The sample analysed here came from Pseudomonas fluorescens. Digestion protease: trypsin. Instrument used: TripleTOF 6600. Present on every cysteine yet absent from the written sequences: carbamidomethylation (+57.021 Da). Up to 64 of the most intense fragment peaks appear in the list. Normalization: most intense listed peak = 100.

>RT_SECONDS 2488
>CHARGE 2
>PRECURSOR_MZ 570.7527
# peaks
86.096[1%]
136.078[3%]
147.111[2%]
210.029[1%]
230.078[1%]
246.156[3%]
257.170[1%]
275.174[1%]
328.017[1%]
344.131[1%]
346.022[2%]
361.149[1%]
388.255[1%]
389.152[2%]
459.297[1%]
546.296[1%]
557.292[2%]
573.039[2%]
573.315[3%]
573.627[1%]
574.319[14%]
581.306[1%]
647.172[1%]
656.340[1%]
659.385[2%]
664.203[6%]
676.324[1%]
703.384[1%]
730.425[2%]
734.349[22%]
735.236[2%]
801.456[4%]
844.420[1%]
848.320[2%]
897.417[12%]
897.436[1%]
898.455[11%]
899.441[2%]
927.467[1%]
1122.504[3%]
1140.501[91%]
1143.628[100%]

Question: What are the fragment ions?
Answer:
y1 147.111
y2 275.174
y3 388.255
y4 459.297
y5 574.319
y6 734.349
y7 897.417
y5-NH3 557.292
b3-H2O 389.152
b5-H2O 664.203
b6-H2O 735.236
b7-H2O 848.320
p 1140.501
imm L/I 86.096
imm Y 136.078

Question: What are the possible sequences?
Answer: ENYCDALQK [0.99]

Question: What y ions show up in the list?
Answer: y1, y2, y3, y4, y5, y6 and y7.

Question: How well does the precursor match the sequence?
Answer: Compared with the calculated m/z (570.7531), the error amounts to -0.8 ppm.

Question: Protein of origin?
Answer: Lysine--tRNA ligase (lysS, C3KEB4), residues 43 to 51.